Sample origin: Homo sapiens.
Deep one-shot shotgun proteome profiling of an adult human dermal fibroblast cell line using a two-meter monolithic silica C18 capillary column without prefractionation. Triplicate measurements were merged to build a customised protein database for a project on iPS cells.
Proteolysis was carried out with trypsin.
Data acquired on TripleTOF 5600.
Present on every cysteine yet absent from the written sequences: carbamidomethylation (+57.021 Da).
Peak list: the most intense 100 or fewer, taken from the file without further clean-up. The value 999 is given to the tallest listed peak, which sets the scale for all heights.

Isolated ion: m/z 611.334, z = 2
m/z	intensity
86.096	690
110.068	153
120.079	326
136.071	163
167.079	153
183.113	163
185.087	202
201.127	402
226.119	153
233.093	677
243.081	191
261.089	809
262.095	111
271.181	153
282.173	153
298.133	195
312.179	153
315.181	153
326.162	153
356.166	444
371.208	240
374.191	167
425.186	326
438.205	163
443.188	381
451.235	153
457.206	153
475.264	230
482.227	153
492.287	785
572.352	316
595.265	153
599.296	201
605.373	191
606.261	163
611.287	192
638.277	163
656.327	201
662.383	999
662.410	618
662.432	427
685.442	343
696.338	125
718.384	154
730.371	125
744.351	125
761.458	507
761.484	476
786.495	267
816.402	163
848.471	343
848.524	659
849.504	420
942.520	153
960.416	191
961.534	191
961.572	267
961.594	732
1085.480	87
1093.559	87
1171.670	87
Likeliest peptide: EMLSVGLGFLR
Match confidence: 99%
Alternative assignments: nothing close
Share of listed intensity explained: 39%; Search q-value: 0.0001; Protein's organism: Homo sapiens
Fragment annotation: 662.383 (y6), 261.089 (b2), 492.287 (y4), 86.096 (imm L/I), 233.093 (a2), 761.458 (y7), 356.166 (b3-H2O), 443.188 (b4-H2O), 120.079 (imm F), 961.572 (y9), 475.264 (y4-NH3), 243.081 (b2-H2O), 605.373 (y5), 730.371 (b7), 262.095 (b2 M+1)